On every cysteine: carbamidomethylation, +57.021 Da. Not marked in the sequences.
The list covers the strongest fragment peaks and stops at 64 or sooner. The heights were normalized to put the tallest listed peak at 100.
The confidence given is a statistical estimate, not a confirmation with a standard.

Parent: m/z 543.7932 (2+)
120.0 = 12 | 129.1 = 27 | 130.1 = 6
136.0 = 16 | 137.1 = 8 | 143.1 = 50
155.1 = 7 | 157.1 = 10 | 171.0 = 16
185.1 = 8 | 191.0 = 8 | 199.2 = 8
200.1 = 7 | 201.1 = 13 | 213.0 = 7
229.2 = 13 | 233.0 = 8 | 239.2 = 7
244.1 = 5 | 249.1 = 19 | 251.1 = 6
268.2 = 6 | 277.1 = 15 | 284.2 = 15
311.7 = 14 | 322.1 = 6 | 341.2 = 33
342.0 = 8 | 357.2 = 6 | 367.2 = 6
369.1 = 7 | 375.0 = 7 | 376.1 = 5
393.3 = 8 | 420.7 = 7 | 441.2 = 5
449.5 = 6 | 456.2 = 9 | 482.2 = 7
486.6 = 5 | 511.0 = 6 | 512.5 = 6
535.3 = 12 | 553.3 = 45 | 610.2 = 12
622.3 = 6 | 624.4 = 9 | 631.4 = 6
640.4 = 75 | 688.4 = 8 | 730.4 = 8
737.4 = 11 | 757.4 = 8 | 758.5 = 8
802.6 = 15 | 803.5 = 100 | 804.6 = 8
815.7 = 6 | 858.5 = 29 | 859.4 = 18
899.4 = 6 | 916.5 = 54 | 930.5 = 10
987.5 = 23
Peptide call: VAIYSPDGVR[+10.0083] [firm]
Monoisotopic mass: 1085.5745 Da
Share of listed intensity explained: 53%
Source protein: Calcium uniporter protein, mitochondrial (MCU, Q8NE86)
Protein positions: 125-134
Precursor neutral mass: 1085.572 Da
Order not fixed by the main ion series: G8-V9
Labelled peaks: 803.5 is y7; 640.4 is y6; 916.5 is y8; 143.1 is a2; 553.3 is y5; 341.2 is y3; 987.5 is y9; 171.0 is b2; 136.0 is immonium Y; 284.2 is y2 or b3; 311.7 is y6-H2O^2+; 456.2 is y4; 185.1 is y1; 393.3 is y7-H2O^2+; 804.6 is y7 M+1; 622.3 is y6-H2O; 899.4 is y8-NH3; 631.4 is b6

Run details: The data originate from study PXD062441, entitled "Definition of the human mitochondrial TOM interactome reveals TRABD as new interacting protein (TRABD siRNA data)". Sample organism: Homo sapiens. Sample conditions: strain: HEK293 Flp-In T-REx; material: whole cell lysate; medium: SILAC DMEM high glucose with 10% dialyzed FBS; time: 72 h after siRNA transfection; silac mix: TRABD siRNA versus non-targeting siRNA. Digest: trypsin. Instrument and fragmentation method: Orbitrap Ascend, HCD. Fragments were measured at unit resolution, so match them within 0.5 m/z.